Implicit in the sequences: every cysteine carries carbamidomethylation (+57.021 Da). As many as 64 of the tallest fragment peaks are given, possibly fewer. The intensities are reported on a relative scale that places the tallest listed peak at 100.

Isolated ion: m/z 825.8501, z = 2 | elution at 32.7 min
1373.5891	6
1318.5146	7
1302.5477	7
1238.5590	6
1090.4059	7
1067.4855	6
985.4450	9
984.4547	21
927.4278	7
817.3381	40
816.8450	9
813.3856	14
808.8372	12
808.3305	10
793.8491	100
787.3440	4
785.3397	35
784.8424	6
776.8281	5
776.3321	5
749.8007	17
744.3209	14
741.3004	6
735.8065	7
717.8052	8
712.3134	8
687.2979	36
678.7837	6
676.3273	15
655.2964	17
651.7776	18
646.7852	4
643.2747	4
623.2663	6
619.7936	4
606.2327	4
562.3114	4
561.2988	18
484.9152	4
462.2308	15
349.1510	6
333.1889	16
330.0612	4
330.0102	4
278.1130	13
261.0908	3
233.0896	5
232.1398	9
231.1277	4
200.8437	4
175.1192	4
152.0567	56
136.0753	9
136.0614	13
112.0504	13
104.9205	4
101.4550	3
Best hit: YNAGNM[Oxidation]GNHDVETGR
Estimated confidence: 99%
Elemental formula: C65H99N23O26S; Theoretical neutral mass: 1649.6852 Da; Precursor mass error: +0.3 ppm; Backbone bonds with an ion: 13 of 14; Precursor neutral mass: 1649.686 Da; Order taken from the database: N5-M6
Fragment annotation: {"y1": 175.1192, "y2": 232.1398, "y3": 333.1889, "y4": 462.2308, "y5": 561.2988, "y6": 676.3273, "y7": 813.3856, "y8": 927.4278, "y9": 984.4547, "y11^2": 623.2663, "y12": 1302.5477, "y12^2": 651.7776, "y13": 1373.5891, "y13^2": 687.2979, "y14^2": 744.3209, "b2": 278.1130, "b3": 349.1510, "b10": 1090.4059, "b12": 1318.5146, "y10-CH4SO": 1067.4855, "y12-CH4SO": 1238.5590, "y13-CH4SO^2": 655.2964, "y13-NH3^2": 678.7837, "y14-NH3^2": 735.8065, "b2-NH3": 261.0908, "precursor-CH4SO^2": 793.8491, "precursor-H2O^2": 816.8450, "precursor-NH3^2": 817.3381, "imm. Y": 136.0753}

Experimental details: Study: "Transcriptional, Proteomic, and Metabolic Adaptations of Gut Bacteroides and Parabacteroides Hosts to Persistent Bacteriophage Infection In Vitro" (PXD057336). The enzyme used for digestion was trypsin. MS instrument: Orbitrap Exploris 480 | fragmentation: HCD.